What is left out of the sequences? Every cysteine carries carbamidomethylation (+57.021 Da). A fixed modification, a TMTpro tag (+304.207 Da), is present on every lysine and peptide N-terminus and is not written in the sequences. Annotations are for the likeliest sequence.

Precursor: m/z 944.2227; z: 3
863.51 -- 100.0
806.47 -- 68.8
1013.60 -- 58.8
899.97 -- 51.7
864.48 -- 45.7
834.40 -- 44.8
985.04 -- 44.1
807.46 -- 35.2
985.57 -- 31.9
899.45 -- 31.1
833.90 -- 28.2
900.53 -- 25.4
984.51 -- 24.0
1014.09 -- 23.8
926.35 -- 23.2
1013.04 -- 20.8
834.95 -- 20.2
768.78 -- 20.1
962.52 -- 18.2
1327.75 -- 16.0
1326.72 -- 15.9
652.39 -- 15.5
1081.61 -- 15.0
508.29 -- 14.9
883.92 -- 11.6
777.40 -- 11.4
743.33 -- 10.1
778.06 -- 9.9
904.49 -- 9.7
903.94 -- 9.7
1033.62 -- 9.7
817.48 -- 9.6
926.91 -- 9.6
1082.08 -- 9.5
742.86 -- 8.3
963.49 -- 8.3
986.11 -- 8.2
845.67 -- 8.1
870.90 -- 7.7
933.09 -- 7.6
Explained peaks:
m/z 508.29: y2 +GK
m/z 652.39: y4 +GS
m/z 806.47: y6 +PG
m/z 863.51: y7 +G
m/z 962.52: y8 +V
m/z 1033.62: y9 +A
m/z 817.48: b6
m/z 1326.72: b11
m/z 742.86: b13++ +GT
m/z 899.97: b16++ +SLL
m/z 985.04: b18++ +AV
m/z 1013.60: b19++ +G
m/z 777.40: b14-H2O++
m/z 807.46: y6 iso1
m/z 864.48: y7 iso1
m/z 963.49: y8 iso1
m/z 1327.75: b11 iso1
Candidate sequences:
1. GTGLALGPELLGTSLLAVGPGGSGK (prob. 0.90)
Calculated mass: 2829.6461 Da | Precursor error: +0.1 ppm | Intensity explained: 56% | Source protein: ATP-binding protein (KY5_5832, A0A291QGC5) | Residues: 303-327 | Measured neutral mass: 2829.646 Da | Order not shown by the fragments: G1-L6, G7-L11, G12-T13, S14-L16, P20-G21, G22-S23, G24-K25

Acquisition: This one is from Streptomyces formicae. Sample conditions: material: whole-cell biomass; medium: SFM agar; time: 5 days growth. For digestion, trypsin was used. For these measurements the instrument was Orbitrap Eclipse and fragmentation was done by CID. Fragment masses are of low resolution, good to about 0.5 m/z.